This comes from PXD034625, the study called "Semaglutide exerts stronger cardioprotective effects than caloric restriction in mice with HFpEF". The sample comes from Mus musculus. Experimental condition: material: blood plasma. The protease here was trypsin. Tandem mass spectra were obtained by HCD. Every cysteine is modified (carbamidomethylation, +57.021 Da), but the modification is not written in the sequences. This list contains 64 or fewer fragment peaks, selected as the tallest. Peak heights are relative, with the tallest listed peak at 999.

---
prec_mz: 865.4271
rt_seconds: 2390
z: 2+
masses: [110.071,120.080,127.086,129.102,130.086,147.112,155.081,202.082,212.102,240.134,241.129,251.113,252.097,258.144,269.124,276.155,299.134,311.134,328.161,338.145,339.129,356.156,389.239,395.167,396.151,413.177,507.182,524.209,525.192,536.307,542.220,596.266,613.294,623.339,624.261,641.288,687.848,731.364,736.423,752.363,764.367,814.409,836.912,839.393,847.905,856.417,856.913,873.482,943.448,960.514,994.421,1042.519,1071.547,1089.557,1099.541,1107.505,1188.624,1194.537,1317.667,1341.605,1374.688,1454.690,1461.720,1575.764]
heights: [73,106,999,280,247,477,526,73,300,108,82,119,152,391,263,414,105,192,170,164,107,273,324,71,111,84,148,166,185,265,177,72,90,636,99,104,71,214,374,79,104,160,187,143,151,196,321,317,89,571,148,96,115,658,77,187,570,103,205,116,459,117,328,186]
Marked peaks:
ion	m/z
y(1)	147.11
y(2)	276.16
y(3)	389.24
y(4)	536.31
y(5)	623.34
y(6)	736.42
y(7)	873.48
y(8)	960.51
y(9)	1089.56
y(10)	1188.62
y(11)	1317.67
y(12)	1374.69
y(12)++	687.85
y(13)	1461.72
y(13)++	731.36
y(14)	1575.76
y(15)++	836.91
b(2)	155.08
b(3)	269.12
b(4)	356.16
b(5)	413.18
b(6)	542.22
b(7)	641.29
b(10)	994.42
b(11)	1107.51
b(12)	1194.54
b(13)	1341.61
b(14)	1454.69
y(1)-H2O	129.10
y(1)-NH3	130.09
y(2)-H2O	258.14
y(9)-H2O	1071.55
b(3)-H2O	251.11
b(3)-NH3	252.10
b(4)-H2O	338.15
b(4)-NH3	339.13
b(5)-H2O	395.17
b(5)-NH3	396.15
b(6)-H2O	524.21
b(6)-NH3	525.19
b(7)-NH3	624.26
a(2)	127.09
a(3)	241.13
a(4)	328.16
a(7)	613.29
precursor-H2O++	856.42
precursor-NH3++	856.91
int NS	202.08
int PN	212.10
int PNS	299.13
Imm-H	110.07
Imm-F	120.08
Best hit: GPNSGEVESHLSFLEK (confident, 99%)
Monoisotopic mass: 1728.8319 Da
Intensity explained: 90%
Bond coverage: 15 of 15
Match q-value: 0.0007
Taxon: Mus musculus